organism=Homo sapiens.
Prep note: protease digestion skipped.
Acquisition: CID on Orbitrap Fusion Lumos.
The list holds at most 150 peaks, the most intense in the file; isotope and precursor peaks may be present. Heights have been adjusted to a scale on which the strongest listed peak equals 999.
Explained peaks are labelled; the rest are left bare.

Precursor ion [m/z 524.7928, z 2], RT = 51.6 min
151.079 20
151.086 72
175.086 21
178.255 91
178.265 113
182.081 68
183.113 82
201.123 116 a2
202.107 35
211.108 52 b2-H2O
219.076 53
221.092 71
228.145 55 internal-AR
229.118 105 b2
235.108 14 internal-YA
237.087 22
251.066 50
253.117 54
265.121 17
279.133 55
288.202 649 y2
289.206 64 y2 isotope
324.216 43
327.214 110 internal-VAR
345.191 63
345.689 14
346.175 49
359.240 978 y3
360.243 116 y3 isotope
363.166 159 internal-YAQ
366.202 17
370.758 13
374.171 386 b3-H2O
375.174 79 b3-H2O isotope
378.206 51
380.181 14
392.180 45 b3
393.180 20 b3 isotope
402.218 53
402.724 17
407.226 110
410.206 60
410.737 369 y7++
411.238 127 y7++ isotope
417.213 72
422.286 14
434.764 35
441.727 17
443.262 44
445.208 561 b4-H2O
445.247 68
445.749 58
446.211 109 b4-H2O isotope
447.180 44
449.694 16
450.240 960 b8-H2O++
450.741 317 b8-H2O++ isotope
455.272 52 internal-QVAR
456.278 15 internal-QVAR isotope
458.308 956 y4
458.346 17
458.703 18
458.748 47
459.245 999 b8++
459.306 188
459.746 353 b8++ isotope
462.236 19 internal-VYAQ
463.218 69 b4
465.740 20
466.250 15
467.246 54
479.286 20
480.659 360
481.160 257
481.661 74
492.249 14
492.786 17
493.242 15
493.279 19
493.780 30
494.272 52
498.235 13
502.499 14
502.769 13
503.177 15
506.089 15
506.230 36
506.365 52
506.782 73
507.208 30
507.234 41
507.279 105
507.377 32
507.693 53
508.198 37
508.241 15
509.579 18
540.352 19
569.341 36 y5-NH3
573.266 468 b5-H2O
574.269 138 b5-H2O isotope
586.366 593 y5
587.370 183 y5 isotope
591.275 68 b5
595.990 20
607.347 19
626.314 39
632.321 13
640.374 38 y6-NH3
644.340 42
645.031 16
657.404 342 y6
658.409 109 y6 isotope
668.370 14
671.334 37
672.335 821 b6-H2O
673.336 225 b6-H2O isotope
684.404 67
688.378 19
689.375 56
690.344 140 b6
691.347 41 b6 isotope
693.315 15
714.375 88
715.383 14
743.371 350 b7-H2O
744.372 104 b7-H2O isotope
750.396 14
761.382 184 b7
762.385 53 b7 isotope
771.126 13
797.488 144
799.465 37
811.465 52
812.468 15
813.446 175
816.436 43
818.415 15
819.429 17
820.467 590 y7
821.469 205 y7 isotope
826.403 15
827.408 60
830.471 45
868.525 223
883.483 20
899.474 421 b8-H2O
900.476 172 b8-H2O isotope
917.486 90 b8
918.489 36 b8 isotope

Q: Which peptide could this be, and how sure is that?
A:
* EVYAQVARL, 99%